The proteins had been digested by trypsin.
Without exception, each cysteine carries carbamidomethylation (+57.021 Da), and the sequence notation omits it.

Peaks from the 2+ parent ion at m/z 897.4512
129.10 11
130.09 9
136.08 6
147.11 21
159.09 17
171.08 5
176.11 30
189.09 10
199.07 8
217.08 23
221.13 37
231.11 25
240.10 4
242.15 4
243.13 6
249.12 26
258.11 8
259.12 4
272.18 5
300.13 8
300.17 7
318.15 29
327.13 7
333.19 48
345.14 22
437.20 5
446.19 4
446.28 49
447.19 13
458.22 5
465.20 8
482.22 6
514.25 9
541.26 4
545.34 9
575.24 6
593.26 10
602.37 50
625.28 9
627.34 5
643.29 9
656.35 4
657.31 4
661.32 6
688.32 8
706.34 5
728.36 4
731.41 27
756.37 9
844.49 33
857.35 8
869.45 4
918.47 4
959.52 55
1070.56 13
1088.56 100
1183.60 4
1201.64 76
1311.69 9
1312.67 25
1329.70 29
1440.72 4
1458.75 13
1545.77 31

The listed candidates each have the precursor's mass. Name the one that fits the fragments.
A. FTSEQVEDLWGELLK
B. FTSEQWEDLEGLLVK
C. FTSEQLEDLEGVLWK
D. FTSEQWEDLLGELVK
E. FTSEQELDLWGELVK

C, i.e. FTSEQLEDLEGVLWK. Per candidate, the matched b and y ions number 8 for A, 8 for B, 17 for C, 8 for D and 11 for E.

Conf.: near certain
Fragment ions: 1088.56 (y(9)) | 1201.64 (y(10)) | 959.52 (y(8)) | 602.37 (y(5)) | 446.28 (y(3)) | 333.19 (y(2)) | 221.13 (a(2)) | 844.49 (y(7)) | 1545.77 (y(13)) | 318.15 (b(3)-H2O) | 1329.70 (y(11)) | 731.41 (y(6)) | 249.12 (b(2)) | 1312.67 (y(11)-NH3) | 231.11 (b(2)-H2O) | 217.08 (int(SE)) | 345.14 (int(SEQ)) | 147.11 (y(1)) | 159.09 (immonium W) | 1070.56 (y(9)-H2O) | 1458.75 (y(12)) | 447.19 (b(4)-H2O) | 129.10 (y(1)-H2O) | 189.09 (int(TS)) | 593.26 (b(5)) | 130.09 (y(1)-NH3) | 545.34 (y(4)) | 1311.69 (y(11)-H2O) | 199.07 (int(SE-H2O)) | 465.20 (b(4)) | 258.11 (int(EQ)) | 327.13 (int(SEQ-H2O)) | 300.17 (int(LW)) | 243.13 (int(LE)) | 575.24 (b(5)-H2O) | 458.22 (int(SEQL)) | 437.20 (a(4)) | 171.08 (int(TS-H2O)) | 272.18 (int(LW-CO)) | 706.34 (b(6)) | 240.10 (int(EQ-H2O)) | 242.15 (int(QL)) | 656.35 (y(11)-H2O^2)